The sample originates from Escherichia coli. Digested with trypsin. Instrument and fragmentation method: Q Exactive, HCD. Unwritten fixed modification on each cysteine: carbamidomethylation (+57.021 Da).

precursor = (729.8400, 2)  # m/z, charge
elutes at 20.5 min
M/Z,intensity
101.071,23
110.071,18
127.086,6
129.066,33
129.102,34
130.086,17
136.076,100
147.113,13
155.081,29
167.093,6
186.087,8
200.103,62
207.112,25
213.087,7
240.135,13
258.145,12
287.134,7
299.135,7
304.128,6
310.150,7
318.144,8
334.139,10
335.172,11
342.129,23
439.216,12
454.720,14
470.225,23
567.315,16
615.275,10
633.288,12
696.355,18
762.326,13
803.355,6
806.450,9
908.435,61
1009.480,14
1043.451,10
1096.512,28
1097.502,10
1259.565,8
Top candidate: GAAYSTPDEKYEK
Conf.: high
Not ruled out: none
PTMs: none
Calculated mass: 1457.6674 Da
Matched intensity: 72%
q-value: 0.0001
Source protein: Membrane protein insertase YidC (yidC, P65625)
Location: 220-232
Taxon: Escherichia coli
Observed mass: 1457.665 Da
Annotated peaks:
* 136.076 = immonium Y
* 200.103 = b3
* 908.435 = y7
* 129.102 = y1-18
* 129.066 = b2
* 1096.512 = y9
* 470.225 = int. PDEK
* 101.071 = a2
* 342.129 = int. PDE
* 696.355 = y5
* 130.086 = y1-17
* 567.315 = y4
* 1009.480 = y8
* 454.720 = y7^2+
* 147.113 = y1
* 762.326 = int. PDEKYE
* 633.288 = int. PDEKY
* 439.216 = y3
* 258.145 = y2-18
* 213.087 = int. PD